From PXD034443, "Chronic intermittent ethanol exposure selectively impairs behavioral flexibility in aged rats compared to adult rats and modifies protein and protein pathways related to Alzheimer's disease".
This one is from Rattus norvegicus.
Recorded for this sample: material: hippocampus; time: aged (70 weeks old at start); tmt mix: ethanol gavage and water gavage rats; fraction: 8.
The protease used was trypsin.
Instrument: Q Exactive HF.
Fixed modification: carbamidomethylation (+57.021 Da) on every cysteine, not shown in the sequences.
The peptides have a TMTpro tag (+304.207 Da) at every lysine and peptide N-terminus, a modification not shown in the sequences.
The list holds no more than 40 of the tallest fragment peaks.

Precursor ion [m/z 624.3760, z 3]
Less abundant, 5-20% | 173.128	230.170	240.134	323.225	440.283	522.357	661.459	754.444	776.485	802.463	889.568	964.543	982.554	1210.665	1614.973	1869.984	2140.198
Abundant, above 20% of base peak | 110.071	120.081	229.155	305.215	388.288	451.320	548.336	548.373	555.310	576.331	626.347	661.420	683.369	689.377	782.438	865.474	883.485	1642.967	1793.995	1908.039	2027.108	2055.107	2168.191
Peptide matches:
1. SYAGVTVIDKPL [99%]
Mods: only the fixed ones
Precursor error: +0.0 ppm
Intensity explained: 52%
Cleavages seen: 9 of 11
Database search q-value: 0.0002
Observed mass: 1870.106 Da
Order taken from the database: S1-Y2, P11-L12
Peak identities:
mz,ion
229.155,y2
305.215,cleaved tag
548.336,int. DK
555.310,b2
626.347,b3
661.420,int. IDK
661.459,y3
683.369,b4
754.444,a5
776.485,y4
782.438,b5
865.474,b6-H2O
883.485,b6
889.568,y5
964.543,b7-H2O
982.554,b7
1210.665,b9
1614.973,a10
1642.967,b10